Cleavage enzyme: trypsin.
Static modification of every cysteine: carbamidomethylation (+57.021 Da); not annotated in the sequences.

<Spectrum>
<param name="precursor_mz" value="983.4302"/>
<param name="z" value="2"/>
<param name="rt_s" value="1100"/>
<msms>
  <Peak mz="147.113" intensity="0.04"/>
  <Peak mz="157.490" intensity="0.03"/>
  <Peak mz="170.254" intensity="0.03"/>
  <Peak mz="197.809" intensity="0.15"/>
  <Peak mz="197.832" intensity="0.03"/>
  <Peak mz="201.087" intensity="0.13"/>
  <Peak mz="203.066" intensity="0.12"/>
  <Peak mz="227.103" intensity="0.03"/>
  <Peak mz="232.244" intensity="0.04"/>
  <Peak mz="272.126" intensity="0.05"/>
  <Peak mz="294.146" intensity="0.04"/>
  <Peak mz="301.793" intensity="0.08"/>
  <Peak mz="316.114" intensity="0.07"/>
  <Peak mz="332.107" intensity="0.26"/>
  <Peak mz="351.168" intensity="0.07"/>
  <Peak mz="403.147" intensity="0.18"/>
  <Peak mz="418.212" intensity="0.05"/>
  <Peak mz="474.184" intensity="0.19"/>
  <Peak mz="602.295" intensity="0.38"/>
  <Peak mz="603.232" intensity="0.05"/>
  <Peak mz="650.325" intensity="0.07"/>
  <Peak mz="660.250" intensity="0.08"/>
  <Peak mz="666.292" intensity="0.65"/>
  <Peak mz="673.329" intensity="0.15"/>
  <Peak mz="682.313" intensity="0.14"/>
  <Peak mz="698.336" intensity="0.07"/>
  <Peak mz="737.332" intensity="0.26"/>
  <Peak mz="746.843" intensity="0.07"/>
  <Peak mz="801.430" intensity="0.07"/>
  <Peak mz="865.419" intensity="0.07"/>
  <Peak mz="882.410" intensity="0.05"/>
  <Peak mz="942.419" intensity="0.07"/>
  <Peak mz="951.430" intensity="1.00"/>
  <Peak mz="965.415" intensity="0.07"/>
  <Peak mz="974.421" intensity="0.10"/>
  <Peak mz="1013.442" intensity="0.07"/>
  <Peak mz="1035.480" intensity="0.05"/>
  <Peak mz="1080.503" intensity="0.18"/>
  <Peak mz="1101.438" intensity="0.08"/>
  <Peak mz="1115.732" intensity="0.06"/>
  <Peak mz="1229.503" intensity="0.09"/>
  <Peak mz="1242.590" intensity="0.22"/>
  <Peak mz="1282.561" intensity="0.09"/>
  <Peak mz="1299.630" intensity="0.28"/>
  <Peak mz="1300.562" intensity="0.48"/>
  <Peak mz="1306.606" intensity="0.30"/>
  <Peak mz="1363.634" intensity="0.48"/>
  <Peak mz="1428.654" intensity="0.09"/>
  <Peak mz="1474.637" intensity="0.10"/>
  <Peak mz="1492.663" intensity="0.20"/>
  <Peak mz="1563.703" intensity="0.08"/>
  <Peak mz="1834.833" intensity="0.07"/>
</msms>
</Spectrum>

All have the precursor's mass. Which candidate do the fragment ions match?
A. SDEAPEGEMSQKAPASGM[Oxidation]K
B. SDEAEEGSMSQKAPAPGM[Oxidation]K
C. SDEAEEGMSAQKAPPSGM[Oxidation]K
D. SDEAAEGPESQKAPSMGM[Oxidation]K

The peptide is SDEAAEGPESQKAPSMGM[Oxidation]K (D).

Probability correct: 98%
Matched peaks: 147.113 [y(1)] | 294.146 [y(2)] | 351.168 [y(3)] | 666.292 [y(6)] | 737.332 [y(7)] | 865.419 [y(8)] | 1080.503 [y(10)] | 1306.606 [y(12)] | 1363.634 [y(13)] | 682.313 [y(13)^2] | 1492.663 [y(14)] | 746.843 [y(14)^2] | 1563.703 [y(15)] | 882.410 [y(17)^2] | 203.066 [b(2)] | 332.107 [b(3)] | 403.147 [b(4)] | 474.184 [b(5)] | 603.232 [b(6)] | 660.250 [b(7)] | 1101.438 [b(11)] | 1300.562 [b(13)] | 418.212 [y(4)-64] | 602.295 [y(6)-64] | 801.430 [y(8)-64] | 1299.630 [y(13)-64] | 650.325 [y(13)-64^2] | 673.329 [y(13)-18^2] | 1282.561 [b(13)-18] | 951.430 [p-64^2] | 974.421 [p-18^2] | 201.087 [int(EA)] | 227.103 [int(PE)] | 272.126 [int(EAA)] | 316.114 [int(DEA)]